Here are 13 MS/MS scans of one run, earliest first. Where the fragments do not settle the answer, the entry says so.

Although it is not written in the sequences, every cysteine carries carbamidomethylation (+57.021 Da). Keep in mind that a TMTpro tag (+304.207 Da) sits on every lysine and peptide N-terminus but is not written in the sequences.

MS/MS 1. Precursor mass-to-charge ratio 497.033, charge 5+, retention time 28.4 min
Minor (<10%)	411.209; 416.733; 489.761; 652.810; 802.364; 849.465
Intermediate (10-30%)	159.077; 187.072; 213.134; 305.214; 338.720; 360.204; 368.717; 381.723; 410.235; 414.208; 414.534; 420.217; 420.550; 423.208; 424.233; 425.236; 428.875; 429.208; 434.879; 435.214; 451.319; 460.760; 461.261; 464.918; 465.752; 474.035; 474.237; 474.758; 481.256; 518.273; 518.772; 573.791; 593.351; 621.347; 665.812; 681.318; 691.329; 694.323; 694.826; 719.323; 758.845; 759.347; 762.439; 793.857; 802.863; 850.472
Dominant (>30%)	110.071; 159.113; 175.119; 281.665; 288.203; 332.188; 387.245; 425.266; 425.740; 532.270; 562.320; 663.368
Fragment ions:
* 110.071 = imm. H
* 532.270 = b6(2+)
* 425.266 = y3
* 663.368 = y5
* 562.320 = y4
* 175.119 = y1
* 288.203 = y2
* 332.188 = y5(2+)
* 281.665 = y4(2+)
* 360.204 = b3(2+)
* 425.236 = y7(2+)
* 424.233 = b4(2+)
* 474.758 = b5(2+)
* 213.134 = y3(2+)
* 518.772 = y9(2+) 13C
* 518.273 = y9(2+)
* 465.752 = b5-18(2+)
* 305.214 = cleaved tag
* 762.439 = y6
* 573.791 = b7-98(2+)
* 159.077 = GE-28 internal
* 381.723 = y6(2+)
* 187.072 = GE internal
* 489.761 = y8(2+)
* 849.465 = y7
Ranked matches:
  REEQTDT(+79.97)SDGESVTHHIR (0.75)
  REEQTDTS(+79.97)DGESVTHHIR (0.15)
  REEQT(+79.97)DTSDGESVTHHIR (0.05)
Taxon: Homo sapiens

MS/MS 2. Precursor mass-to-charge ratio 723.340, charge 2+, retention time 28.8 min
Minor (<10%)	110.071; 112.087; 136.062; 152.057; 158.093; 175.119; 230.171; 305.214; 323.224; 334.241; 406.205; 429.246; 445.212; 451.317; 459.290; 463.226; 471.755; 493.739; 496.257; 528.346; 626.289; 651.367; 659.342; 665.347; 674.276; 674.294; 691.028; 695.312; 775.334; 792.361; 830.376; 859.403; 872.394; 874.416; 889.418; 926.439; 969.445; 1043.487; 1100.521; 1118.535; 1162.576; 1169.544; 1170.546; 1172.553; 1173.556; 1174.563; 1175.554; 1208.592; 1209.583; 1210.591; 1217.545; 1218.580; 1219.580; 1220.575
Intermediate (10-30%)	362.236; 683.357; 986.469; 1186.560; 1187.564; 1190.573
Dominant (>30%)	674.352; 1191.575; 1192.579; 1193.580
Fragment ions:
* 674.352 = parent-98(2+)
* 362.236 = b1
* 986.469 = y10-98
* 626.289 = y6
* 889.418 = y9-98
* 792.361 = y8-98
* 175.119 = y1
* 305.214 = cleaved tag
* 493.739 = y10-98(2+)
* 445.212 = y5-18
* 459.290 = b2
* 528.346 = a3
* 334.241 = a1
* 463.226 = y5
* 695.312 = y7-98
* 406.205 = y4
* 112.087 = imm. R-17
* 158.093 = y1-17
Ranked matches:
  GPPPS(+79.97)YGGSSR (0.99)
Backbone bonds with an ion: 6 of 10
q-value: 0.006

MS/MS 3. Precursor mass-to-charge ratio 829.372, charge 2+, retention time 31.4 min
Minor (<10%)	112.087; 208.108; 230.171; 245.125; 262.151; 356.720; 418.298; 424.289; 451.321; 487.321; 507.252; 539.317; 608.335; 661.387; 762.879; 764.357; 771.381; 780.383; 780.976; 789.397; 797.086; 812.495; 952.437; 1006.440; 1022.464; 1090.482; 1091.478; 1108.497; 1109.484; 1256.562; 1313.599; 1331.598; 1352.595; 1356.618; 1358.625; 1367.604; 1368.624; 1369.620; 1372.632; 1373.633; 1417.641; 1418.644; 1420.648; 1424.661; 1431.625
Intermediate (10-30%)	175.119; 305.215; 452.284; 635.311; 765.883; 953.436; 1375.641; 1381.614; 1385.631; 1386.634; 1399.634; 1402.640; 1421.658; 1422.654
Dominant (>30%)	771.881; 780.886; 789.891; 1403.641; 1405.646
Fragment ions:
* 175.119 = y1
* 452.284 = b1
* 635.311 = y6
* 305.215 = cleaved tag
* 780.383 = parent-98(2+)
* 424.289 = a1
* 539.317 = b2
* 952.437 = y9
* 245.125 = y2-17
* 112.087 = imm. R-17
* 507.252 = y5
* 764.357 = y7
* 1108.497 = y11-98
* 262.151 = y2
* 608.335 = b3-98
Ranked matches:
  FSS(+79.97)STEQSSASR (0.85)
  something else (0.15)
Backbone bonds with an ion: 8 of 11
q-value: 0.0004

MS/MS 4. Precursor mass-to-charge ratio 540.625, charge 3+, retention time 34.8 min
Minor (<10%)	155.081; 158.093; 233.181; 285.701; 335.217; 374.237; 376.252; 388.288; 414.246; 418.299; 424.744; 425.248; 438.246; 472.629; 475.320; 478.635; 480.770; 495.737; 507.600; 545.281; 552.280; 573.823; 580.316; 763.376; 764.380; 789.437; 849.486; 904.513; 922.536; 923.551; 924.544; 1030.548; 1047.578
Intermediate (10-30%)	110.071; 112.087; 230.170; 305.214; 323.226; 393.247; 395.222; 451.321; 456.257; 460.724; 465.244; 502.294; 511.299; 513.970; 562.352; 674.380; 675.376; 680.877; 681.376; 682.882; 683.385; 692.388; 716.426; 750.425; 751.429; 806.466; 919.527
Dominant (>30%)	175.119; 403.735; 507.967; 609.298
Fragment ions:
* 507.967 = parent-98(3+)
* 403.735 = y7(2+)
* 175.119 = y1
* 692.388 = y6-17
* 456.257 = y4
* 716.426 = b5-98
* 305.214 = cleaved tag
* 562.352 = b3
* 112.087 = imm. R-17
* 395.222 = y7-17(2+)
* 806.466 = y7
* 438.246 = y4-18
* 789.437 = y7-17
* 480.770 = y9-98(2+)
* 376.252 = b1
* 158.093 = y1-17
* 475.320 = b2
* 573.823 = y11-98(2+)
* 1047.578 = y10-98
Ranked matches:
  AVSAT(+79.97)PPRPPSR (0.99)
Backbone bonds with an ion: 6 of 11
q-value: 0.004
Taxon: Homo sapiens

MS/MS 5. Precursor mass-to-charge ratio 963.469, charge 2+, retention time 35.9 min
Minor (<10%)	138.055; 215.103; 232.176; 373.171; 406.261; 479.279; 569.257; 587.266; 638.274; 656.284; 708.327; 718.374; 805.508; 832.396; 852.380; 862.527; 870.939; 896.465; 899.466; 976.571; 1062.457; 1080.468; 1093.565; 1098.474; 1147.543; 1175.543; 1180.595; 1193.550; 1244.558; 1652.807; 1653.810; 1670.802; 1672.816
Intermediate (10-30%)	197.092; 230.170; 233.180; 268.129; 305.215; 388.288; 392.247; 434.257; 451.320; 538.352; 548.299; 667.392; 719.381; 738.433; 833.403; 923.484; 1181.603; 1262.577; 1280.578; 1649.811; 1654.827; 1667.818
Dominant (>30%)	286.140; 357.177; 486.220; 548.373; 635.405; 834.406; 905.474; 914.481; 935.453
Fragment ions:
* 548.373 = y2
* 914.481 = parent-98(2+)
* 635.405 = y3
* 451.320 = y1
* 305.215 = cleaved tag
* 392.247 = b1
* 1280.578 = b12-98
* 548.299 = b3-98
* 479.279 = b2
* 1080.468 = b10-98
* 1193.550 = b11-98
* 976.571 = y8
* 862.527 = y6
* 805.508 = y5
* 708.327 = b4-98
* 852.380 = b6-98
Ranked matches:
  SSS(+79.97)CGSGGGGISPK (0.70)
  SSSCGS(+79.97)GGGGISPK (0.25)
Taxon: Homo sapiens

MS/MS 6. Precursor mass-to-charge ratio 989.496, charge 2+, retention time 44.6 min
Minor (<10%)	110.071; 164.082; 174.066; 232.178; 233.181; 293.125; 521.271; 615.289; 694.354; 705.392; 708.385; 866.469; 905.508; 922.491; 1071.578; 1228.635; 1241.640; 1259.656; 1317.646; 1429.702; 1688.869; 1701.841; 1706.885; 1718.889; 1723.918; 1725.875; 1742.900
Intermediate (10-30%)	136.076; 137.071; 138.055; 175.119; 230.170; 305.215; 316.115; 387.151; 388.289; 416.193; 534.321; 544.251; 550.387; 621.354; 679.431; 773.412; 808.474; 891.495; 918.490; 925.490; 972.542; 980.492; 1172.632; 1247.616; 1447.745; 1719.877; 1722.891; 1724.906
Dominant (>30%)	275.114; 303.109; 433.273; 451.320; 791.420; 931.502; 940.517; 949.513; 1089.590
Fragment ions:
* 1089.590 = y11
* 791.420 = b5-98
* 940.517 = parent-98(2+)
* 433.273 = b1
* 305.215 = cleaved tag
* 175.119 = y1
* 621.354 = b3
* 980.492 = parent-18(2+)
* 534.321 = b2
* 1172.632 = y12-98
* 1447.745 = y15-98
* 1071.578 = y11-18
* 1259.656 = y13-98
* 705.392 = y7
* 521.271 = y5
* 708.385 = b4
* 905.508 = y9
Ranked matches:
  QTSST(+79.97)PSSLALTSASR (0.98)
Backbone bonds with an ion: 9 of 15
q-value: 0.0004
Taxon: Homo sapiens

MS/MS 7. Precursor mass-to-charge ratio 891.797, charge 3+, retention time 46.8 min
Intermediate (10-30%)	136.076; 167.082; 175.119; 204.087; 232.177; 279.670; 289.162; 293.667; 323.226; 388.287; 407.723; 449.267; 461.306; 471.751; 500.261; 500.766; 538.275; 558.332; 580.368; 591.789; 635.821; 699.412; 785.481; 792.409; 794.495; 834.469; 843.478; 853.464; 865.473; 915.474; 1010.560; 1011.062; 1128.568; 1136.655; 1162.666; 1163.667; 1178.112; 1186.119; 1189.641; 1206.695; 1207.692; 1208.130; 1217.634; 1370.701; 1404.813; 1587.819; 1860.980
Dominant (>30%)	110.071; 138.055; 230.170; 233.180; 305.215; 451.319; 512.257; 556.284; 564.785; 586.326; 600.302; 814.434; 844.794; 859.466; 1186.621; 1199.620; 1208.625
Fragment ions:
* 600.302 = b9(2+)
* 305.215 = cleaved tag
* 564.785 = b8(2+)
* 556.284 = y5-98
* 814.434 = b5
* 586.326 = b3
* 110.071 = imm. H
* 500.766 = b7(2+) 13C
* 635.821 = b10(2+)
* 500.261 = b7(2+)
* 471.751 = b6(2+)
* 699.412 = b4
* 289.162 = y2
* 407.723 = b5(2+)
* 175.119 = y1
* 1011.062 = b14(2+) 13C
* 449.267 = b2
* 558.332 = a3
* 1207.692 = y8-98 13C
* 293.667 = b3(2+)
* 1010.560 = b14(2+)
* 1128.568 = b8
* 591.789 = b9-17(2+)
* 1587.819 = b13
* 1206.695 = y8-98
Ranked matches:
  GSHLDQGEAAVAFKPTS(+79.97)NR (0.85)
  GSHLDQGEAAVAFKPT(+79.97)SNR (0.15)
Backbone bonds with an ion: 13 of 18
Taxon: Homo sapiens

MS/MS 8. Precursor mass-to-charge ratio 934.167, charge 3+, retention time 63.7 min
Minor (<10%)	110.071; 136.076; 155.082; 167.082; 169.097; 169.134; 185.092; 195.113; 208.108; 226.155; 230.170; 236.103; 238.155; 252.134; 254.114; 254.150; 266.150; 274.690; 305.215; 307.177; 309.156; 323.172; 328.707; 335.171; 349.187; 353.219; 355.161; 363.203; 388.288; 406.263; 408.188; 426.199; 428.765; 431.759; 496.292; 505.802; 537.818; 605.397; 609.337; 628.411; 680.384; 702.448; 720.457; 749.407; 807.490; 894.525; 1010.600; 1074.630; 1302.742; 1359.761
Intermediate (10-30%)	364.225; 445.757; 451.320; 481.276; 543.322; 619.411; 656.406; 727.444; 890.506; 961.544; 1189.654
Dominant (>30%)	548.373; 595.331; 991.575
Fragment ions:
* 548.373 = y2
* 595.331 = b8(2+)
* 991.575 = y7
* 727.444 = b4
* 481.276 = b6(2+)
* 451.320 = y1
* 1189.654 = b8
* 364.225 = b4(2+)
* 445.757 = b5(2+)
* 656.406 = b3
* 619.411 = y3
* 961.544 = b6
* 543.322 = b2
* 890.506 = b5
* 807.490 = y5
* 1359.761 = b10
* 720.457 = y4
* 1074.630 = b7
* 305.215 = cleaved tag
* 328.707 = b3(2+)
* 1302.742 = b9
* 702.448 = y4-18
* 185.092 = PS internal
* 110.071 = imm. H
* 537.818 = b7(2+)
* 894.525 = y6
* 680.384 = b10(2+)
* 274.690 = y2(2+)
* 167.082 = PS-18 internal
* 406.263 = b1
* 496.292 = y7(2+)
* 136.076 = imm. Y
* 169.097 = AP internal
* 628.411 = a3
Ranked matches:
  THLAYALDLGSS(+79.97)PVPSSTAPK (0.80)
  THLAYALDLGS(+79.97)SPVPSSTAPK (0.20)
Taxon: Homo sapiens

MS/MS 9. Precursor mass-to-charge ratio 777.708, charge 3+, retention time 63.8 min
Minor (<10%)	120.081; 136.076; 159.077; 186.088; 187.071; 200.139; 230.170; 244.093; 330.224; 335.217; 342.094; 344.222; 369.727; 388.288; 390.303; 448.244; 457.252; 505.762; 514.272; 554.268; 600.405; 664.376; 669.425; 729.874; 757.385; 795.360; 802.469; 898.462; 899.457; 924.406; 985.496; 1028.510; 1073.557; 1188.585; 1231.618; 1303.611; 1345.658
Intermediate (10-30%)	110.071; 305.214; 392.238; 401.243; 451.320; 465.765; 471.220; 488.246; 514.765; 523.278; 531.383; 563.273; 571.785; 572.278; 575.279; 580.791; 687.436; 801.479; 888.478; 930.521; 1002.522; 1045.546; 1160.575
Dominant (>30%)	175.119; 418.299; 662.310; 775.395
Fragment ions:
* 775.395 = y7
* 662.310 = y6
* 418.299 = b1
* 175.119 = y1
* 575.279 = y5
* 488.246 = y4
* 888.478 = y8
* 687.436 = b4-98
* 801.479 = b5-98
* 531.383 = b2
* 1002.522 = y9
* 471.220 = y4-17
* 930.521 = b6-98
* 1160.575 = b8-98
* 305.214 = cleaved tag
* 1045.546 = b7-98
* 600.405 = b3-98
* 1345.658 = b10-98
* 390.303 = a1
* 1073.557 = y10
* 1231.618 = b9-98
* 244.093 = NE internal
* 1188.585 = y11
* 757.385 = y7-18
* 186.088 = AN internal
* 1303.611 = y12
* 187.071 = DA internal
* 985.496 = y9-17
* 899.457 = b5
* 159.077 = DA-28 internal
Ranked matches:
  LLS(+79.97)SNEDDANILSSPTDR (0.70)
  LLSS(+79.97)NEDDANILSSPTDR (0.25)
Taxon: Homo sapiens

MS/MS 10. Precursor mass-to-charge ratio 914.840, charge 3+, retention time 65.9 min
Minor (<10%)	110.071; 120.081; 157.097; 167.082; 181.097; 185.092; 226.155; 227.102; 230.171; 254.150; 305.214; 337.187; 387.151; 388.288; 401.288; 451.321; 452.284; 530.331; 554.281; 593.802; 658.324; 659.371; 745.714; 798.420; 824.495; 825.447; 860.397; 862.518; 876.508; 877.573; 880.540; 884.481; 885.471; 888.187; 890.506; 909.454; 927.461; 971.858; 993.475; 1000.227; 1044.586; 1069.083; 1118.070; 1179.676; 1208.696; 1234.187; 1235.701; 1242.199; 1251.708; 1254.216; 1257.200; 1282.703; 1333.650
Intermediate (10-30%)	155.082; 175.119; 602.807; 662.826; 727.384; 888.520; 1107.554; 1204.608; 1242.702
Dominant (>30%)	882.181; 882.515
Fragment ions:
* 882.515 = parent-98(3+) 13C
* 882.181 = parent-98(3+)
* 175.119 = y1
* 885.471 = y7
* 305.214 = cleaved tag
* 884.481 = y15(2+)
* 530.331 = y4
* 659.371 = y5
* 880.540 = b11-98(2+)
* 1282.703 = y11
* 401.288 = y3
* 877.573 = b3-98
Ranked matches:
  KAS(+79.97)SRLENLGIPEEELLR (0.65)
  KASS(+79.97)RLENLGIPEEELLR (0.20)
Taxon: Homo sapiens

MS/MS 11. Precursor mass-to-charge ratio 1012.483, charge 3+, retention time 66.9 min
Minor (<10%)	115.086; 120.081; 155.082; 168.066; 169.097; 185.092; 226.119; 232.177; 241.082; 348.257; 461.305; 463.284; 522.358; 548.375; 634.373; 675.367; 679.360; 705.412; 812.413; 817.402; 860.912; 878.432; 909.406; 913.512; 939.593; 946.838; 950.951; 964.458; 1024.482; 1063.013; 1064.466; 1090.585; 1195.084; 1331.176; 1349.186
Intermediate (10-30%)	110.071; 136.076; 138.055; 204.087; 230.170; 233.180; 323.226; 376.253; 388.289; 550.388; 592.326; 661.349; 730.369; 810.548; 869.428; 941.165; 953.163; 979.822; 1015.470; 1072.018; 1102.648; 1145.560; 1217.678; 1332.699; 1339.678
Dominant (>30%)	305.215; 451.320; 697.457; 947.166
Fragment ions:
* 451.320 = y1
* 697.457 = y3
* 305.215 = cleaved tag
* 550.388 = y2
* 376.253 = b1
* 592.326 = b3
* 810.548 = y4
* 1102.648 = y6
* 979.822 = parent-98(3+)
* 136.076 = imm. Y
* 661.349 = b4-18
* 1217.678 = y7
* 1332.699 = y8
* 120.081 = imm. F
* 463.284 = b2
* 348.257 = a1
* 1064.466 = b13-98(2+)
* 939.593 = y5
* 679.360 = b4
Ranked matches:
  ASESS(+79.97)S(+79.97)EEKDDYEIFVK (0.85)
  ASES(+79.97)S(+79.97)SEEKDDYEIFVK (0.05)
  ASES(+79.97)SS(+79.97)EEKDDYEIFVK (0.05)
Backbone bonds with an ion: 12 of 16
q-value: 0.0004
Taxon: Homo sapiens

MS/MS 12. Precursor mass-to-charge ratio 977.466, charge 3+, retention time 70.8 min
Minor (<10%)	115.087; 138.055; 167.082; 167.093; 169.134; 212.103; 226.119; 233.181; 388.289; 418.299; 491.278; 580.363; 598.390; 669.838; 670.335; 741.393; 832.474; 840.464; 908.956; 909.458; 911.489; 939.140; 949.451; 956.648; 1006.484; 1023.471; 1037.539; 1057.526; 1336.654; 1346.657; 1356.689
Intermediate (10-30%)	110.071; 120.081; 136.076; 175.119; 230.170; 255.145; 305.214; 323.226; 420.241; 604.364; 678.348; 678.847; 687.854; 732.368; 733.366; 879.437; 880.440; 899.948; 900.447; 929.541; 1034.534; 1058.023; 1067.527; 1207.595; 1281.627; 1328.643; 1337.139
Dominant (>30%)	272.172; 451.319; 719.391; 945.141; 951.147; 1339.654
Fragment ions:
* 272.172 = y2
* 719.391 = b4
* 678.847 = y12-98(2+) 13C
* 420.241 = b1
* 175.119 = y1
* 678.348 = y12-98(2+)
* 1034.534 = b7
* 120.081 = imm. F
* 879.437 = y7
* 305.214 = cleaved tag
* 255.145 = y2-17
* 732.368 = y6
* 899.948 = y16-98(2+)
* 604.364 = b3
* 491.278 = b2
* 832.474 = b5
* 1057.526 = y19-98(2+)
Ranked matches:
  DALDLSDINSEPPRGS(+79.97)FPSFEPR (0.90)
  DALDLSDINS(+79.97)EPPRGSFPSFEPR (0.05)
Backbone bonds with an ion: 10 of 22
Taxon: Homo sapiens

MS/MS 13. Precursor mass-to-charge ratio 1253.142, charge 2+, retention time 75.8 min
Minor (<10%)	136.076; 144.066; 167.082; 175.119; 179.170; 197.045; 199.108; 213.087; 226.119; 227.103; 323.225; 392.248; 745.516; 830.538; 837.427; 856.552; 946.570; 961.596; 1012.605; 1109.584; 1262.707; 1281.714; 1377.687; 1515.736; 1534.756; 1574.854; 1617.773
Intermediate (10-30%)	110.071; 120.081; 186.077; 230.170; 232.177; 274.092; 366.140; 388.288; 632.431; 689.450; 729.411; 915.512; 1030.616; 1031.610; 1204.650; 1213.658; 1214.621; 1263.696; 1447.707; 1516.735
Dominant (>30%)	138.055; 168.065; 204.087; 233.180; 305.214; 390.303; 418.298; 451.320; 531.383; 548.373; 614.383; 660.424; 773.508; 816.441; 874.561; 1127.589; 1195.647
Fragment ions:
* 660.424 = b3
* 418.298 = b1
* 451.320 = y1
* 614.383 = y2
* 305.214 = cleaved tag
* 1127.589 = y7
* 531.383 = b2
* 773.508 = b4
* 816.441 = y4
* 874.561 = b5
* 390.303 = a1
* 915.512 = y5
* 729.411 = y3
* 1214.621 = y8
* 1030.616 = b7-98
* 632.431 = a3
* 136.076 = imm. Y
* 213.087 = PD internal
* 856.552 = b5-18
* 1377.687 = y9
* 961.596 = b6
* 745.516 = a4
* 1109.584 = y7-18
Ranked matches:
  LLELTSS(+79.97)YSPDVSDYK (0.80)
  LLELTS(+79.97)SYSPDVSDYK (0.15)
Taxon: Homo sapiens

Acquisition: Material from Homo sapiens was analysed. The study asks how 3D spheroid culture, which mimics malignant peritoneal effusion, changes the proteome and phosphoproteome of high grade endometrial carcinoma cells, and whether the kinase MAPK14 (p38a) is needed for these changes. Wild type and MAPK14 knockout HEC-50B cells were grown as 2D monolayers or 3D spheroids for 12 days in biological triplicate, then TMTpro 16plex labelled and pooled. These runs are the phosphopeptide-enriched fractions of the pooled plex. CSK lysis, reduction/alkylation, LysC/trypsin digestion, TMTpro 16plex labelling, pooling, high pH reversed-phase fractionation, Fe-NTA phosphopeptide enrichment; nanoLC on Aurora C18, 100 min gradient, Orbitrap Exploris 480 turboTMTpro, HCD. Recorded for this sample: strain: HEC-50B; material: cells; time: 12 days culture; extract: phosphopeptides (Fe-NTA enrichment); mixed conditions: wild type and MAPK14 knockout, 2D monolayer and 3D spheroid; fraction: 2. enzyme=trypsin. Peptides were fragmented with HCD and the spectra were recorded on Orbitrap Exploris 480.